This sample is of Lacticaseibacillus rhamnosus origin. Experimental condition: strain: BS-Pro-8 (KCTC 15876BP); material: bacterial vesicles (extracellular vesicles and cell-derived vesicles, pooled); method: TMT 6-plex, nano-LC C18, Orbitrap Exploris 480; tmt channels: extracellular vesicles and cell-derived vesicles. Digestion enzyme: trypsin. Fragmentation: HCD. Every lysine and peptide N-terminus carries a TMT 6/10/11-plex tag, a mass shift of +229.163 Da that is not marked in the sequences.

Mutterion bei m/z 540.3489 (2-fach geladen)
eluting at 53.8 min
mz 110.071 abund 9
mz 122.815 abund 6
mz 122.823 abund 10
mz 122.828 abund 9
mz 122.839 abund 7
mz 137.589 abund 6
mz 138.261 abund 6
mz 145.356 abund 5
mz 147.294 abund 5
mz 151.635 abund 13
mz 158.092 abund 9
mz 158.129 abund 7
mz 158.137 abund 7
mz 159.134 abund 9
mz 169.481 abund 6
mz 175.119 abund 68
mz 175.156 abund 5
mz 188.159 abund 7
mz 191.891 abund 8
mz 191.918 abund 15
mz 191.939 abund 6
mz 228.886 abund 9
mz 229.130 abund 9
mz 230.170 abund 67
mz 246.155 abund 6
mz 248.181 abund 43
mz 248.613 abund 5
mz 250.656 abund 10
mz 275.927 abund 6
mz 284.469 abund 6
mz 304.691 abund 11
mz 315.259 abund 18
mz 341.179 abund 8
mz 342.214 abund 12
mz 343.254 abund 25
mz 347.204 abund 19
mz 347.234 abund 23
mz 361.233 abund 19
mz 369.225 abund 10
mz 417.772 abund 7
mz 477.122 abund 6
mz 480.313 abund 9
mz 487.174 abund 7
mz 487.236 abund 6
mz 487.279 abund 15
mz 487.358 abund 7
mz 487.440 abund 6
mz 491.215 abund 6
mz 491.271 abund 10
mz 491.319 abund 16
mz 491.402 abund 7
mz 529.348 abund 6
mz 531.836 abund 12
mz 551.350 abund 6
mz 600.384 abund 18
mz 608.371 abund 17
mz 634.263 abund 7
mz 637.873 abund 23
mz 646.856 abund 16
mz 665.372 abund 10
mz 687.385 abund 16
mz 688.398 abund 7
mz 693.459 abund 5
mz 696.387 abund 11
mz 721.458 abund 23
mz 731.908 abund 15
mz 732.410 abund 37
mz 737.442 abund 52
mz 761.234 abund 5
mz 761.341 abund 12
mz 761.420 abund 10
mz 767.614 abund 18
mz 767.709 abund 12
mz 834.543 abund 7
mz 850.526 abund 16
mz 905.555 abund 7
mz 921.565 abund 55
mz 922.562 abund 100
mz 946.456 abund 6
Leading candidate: IHAGILAR
Posterior probability: 99%
Formula: C46[13C]4H87N14[15N]O11
Calculated mass: 1078.6814 Da
Intensity explained: 37%
Cleavages seen: 7 of 7
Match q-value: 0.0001
From protein: Bifunctional purine biosynthesis protein PurH (purH, A0A0M2G5V7)
Location: 69-76
Organism: Lacticaseibacillus rhamnosus
Neutral mass: 1078.683 Da
Labelled peaks:
175.12 y1
230.17 tag ion
737.44 y7
343.25 b1
721.46 b5
361.23 b5++
600.38 y6
315.26 a1
608.37 b4
531.84 p-NH3++
342.21 y3-NH3
304.69 b4++
369.23 y7++
158.09 y1-NH3
229.13 y2-NH3
110.07 immonium H
480.31 b2
417.77 b6++
834.54 b6
529.35 y5
246.16 y2
551.35 b3
693.46 a5